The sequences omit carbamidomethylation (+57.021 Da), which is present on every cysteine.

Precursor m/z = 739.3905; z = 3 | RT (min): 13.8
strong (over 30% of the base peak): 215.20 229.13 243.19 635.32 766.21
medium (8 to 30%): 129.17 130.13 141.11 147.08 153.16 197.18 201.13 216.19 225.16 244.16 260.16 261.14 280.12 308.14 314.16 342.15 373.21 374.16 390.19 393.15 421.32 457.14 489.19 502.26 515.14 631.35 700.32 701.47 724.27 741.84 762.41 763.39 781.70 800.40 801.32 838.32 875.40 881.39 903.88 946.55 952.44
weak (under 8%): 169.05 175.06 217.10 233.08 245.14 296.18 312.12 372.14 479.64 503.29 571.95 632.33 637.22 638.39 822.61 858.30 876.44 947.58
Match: ELAPMIDKDKEALMEEILK
Reliability: very high, 99%
Modified residues: none | Precursor error: +0.8 ppm | Share of listed intensity explained: 44% | Cleavages seen: 11 of 18 | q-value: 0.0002
Annotation: y1 = 147.08, y2 = 260.16, y3 = 373.21, y4 = 502.26, y5 = 631.35, y6 = 762.41, y7 = 875.40, y8 = 946.55, y13^2+ = 781.70, y16^2+ = 952.44, y16^3+ = 635.32, b2 = 243.19, b3 = 314.16, b2-H2O = 225.16, b3-H2O = 296.18, b4-H2O = 393.15, b8-NH3 = 881.39, a2 = 215.20, y6 M+1 = 763.39, y7 M+1 = 876.44, y8 M+1 = 947.58

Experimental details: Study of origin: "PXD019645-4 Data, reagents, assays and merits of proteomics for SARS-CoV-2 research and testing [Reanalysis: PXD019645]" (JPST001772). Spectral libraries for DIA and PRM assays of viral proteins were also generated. Proteolytic enzyme: trypsin. The peptides were measured on Orbitrap Fusion Lumos. MS2 resolution: low (0.5 m/z tolerance).